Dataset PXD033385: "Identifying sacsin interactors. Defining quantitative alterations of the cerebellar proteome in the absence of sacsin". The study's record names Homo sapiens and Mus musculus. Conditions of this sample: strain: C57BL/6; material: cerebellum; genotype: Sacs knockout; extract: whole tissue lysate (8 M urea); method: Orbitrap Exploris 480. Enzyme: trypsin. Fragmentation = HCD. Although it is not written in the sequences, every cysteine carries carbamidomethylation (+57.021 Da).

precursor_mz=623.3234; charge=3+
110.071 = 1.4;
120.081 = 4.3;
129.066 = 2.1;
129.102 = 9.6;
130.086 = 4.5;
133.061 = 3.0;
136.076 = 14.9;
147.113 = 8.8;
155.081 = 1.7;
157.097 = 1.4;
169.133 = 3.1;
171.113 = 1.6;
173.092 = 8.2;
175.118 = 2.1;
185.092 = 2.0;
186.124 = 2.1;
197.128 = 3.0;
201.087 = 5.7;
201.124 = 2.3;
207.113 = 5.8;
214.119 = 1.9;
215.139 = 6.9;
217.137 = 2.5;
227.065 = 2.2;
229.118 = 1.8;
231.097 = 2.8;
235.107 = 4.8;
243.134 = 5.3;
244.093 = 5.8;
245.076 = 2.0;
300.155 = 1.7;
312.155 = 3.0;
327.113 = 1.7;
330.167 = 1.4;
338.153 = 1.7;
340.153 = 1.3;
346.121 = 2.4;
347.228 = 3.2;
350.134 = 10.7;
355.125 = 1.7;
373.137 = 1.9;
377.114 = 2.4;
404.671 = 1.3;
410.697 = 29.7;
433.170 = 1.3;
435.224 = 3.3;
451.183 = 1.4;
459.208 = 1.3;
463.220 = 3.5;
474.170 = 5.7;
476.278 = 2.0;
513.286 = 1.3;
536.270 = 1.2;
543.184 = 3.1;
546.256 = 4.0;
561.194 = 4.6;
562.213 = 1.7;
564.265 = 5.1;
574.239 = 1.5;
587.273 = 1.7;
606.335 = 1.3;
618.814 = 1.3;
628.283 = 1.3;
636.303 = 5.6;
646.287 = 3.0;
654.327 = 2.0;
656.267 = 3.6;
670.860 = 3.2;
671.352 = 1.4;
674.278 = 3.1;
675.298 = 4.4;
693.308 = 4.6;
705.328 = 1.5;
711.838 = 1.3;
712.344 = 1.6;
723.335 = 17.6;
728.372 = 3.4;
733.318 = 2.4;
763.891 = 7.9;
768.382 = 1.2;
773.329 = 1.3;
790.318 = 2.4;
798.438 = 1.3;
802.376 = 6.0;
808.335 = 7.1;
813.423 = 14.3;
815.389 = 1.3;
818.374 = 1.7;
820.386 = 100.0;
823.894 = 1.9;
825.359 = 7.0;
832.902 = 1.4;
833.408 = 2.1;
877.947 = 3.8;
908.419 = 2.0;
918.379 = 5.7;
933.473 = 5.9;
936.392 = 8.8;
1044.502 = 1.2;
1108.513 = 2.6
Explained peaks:
y(14)++	813.423
y(13)++	763.891
a(2)+	215.139
b(2)+	243.134
y(15)++	877.947
y(12)++	728.372
y(11)++	670.860
y(1)+	175.118
y(7)+	798.438
y(10)++	606.335
Best match: LEVADEWARPEQAVVR
P(correct): 0.90
Modifications: none | Chemical formula: C82H130N24O26 | Calculated mass: 1866.9588 Da | Precursor error: -5.6 ppm | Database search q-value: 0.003 | Source protein: Phosphatidylinositol 4,5-bisphosphate 5-phosphatase A (Inpp5j, P59644) | Neutral mass: 1866.948 Da | Order not fixed by the main ion series: W7-R9, P10-V15